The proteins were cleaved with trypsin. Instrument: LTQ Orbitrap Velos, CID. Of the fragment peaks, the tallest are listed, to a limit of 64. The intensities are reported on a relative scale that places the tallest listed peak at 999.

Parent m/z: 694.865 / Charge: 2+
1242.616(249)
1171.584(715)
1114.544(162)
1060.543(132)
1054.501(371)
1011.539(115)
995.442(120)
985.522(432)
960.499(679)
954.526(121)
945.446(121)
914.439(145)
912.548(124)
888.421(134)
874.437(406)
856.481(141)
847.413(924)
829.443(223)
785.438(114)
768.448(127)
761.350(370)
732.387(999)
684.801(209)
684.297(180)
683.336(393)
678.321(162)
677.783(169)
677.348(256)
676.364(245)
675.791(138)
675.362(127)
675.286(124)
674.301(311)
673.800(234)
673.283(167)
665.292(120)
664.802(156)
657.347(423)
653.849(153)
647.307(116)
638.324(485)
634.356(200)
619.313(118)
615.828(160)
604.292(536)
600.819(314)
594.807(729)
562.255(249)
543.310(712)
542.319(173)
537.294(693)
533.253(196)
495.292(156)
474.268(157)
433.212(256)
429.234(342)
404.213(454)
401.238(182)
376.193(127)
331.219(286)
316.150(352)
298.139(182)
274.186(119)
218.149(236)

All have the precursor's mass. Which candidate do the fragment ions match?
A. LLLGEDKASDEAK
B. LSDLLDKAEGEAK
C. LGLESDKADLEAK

B - LSDLLDKAEGEAK. How many b and y ions match? 4 for A, 19 for B and 4 for C.

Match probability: 0.99
Explained peaks:
mz,ion
732.387,y7
847.413,y8
594.807,y11++
1171.584,b11
537.294,y10++
960.499,y9
604.292,y6
638.324,y12++
404.213,y4
985.522,b9
657.347,b6
316.150,b3
429.234,b4
1242.616,b12
218.149,y2
533.253,y5
298.139,b3-H2O
401.238,a4
542.319,b5
856.481,b8
785.438,b7